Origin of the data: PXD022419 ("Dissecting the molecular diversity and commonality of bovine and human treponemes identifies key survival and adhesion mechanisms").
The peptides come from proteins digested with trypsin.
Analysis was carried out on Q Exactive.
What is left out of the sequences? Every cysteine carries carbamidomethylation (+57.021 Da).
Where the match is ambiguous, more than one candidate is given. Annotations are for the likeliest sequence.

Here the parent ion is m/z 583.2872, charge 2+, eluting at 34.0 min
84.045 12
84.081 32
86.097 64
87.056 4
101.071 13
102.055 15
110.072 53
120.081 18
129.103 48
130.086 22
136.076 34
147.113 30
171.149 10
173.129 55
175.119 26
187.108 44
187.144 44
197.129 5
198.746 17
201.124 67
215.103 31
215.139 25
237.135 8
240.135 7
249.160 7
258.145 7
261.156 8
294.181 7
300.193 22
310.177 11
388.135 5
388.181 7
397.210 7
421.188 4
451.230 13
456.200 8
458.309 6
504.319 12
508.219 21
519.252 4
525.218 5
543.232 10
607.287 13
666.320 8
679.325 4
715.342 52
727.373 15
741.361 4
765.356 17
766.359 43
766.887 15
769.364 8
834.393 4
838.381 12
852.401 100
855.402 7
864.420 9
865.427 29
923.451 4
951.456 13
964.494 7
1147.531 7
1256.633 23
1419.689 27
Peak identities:
y1	147.113
y2	310.177
y3	397.210
y6	715.342
y7	852.401
b2	215.103
b4	451.230
b7	769.364
y1-H2O	129.103
y1-NH3	130.086
y7-H2O	834.393
b8-H2O	838.381
a2	187.108
internal-HGNF	456.200
imm. K-NH3	84.081
imm. N	87.056
imm. H	110.072
imm. F	120.081
imm. Y	136.076
Interpretation: DVVHGNFSYK (firm)
Mods: none
Molecular formula: C53H76N14O16
Mass error: +3.0 ppm
Matched intensity: 42%
Bond coverage: 6 of 9
Observed mass: 1164.560 Da
Residues the ladder does not order: D1-V2, G5-F7
Probable second peptide in the scan: SLVVSAVSCNK/2 at m/z 582.31, with b2 201.124, y2 261.156, b3 300.193, y3 421.188, y4 508.219, y5 607.287, y7 765.356, y8 864.420